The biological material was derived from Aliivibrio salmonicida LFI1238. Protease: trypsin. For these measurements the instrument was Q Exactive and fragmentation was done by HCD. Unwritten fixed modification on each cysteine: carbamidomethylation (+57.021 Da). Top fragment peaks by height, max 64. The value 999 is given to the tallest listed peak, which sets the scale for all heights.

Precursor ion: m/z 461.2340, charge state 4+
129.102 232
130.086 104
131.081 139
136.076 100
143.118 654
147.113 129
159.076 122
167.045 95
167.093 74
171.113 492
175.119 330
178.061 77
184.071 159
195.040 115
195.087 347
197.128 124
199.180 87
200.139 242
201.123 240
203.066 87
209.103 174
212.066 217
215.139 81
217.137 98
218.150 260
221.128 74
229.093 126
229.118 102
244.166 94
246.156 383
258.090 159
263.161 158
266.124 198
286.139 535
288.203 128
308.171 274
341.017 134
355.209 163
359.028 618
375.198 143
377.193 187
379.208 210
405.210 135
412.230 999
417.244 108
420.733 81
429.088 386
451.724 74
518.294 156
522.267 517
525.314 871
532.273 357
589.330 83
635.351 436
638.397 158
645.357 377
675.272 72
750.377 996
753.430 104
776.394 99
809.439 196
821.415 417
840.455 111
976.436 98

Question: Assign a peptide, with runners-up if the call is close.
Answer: NNTSLHSTFSDILGHAK, probability 99%

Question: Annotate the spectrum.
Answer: {"y1-H2O": 129.10, "y1-NH3": 130.09, "y1": 147.11, "y2-H2O": 200.14, "y2-NH3": 201.12, "b2-NH3": 212.07, "y2": 218.15, "b2": 229.09, "y5 2+": 263.16, "internal GHA": 266.12, "internal LGH": 308.17, "y3": 355.21, "internal LGHA": 379.21, "y4": 412.23, "y8 2+": 420.73, "y5": 525.31, "y6": 638.40, "y7": 753.43, "y8": 840.46}
Another precursor seems to contribute: VADLFEAR (2+), giving b2 171.11, y1 175.12, y2 246.16, b3 286.14, y3 375.20, y4 522.27, y5 635.35, y6 750.38, y7 821.42